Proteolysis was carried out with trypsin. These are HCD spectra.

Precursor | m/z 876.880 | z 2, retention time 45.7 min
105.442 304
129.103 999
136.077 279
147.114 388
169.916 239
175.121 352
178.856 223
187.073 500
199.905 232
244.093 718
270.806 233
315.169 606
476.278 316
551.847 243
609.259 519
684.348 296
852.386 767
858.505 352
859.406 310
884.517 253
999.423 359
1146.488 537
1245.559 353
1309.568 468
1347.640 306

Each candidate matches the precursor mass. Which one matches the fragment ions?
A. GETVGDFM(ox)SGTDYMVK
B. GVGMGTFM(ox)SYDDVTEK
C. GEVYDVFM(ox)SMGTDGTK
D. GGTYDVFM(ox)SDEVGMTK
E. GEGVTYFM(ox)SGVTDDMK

E fits best.

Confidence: 99%
Labelled peaks:
ion	m/z
y(1)	147.114
y(5)	609.259
y(8)	852.386
y(9)	999.423
y(10)	1146.488
y(11)	1309.568
b(2)	187.073
b(3)	244.093
b(12)	1245.559
y(1)-H2O	129.103
Y immonium	136.077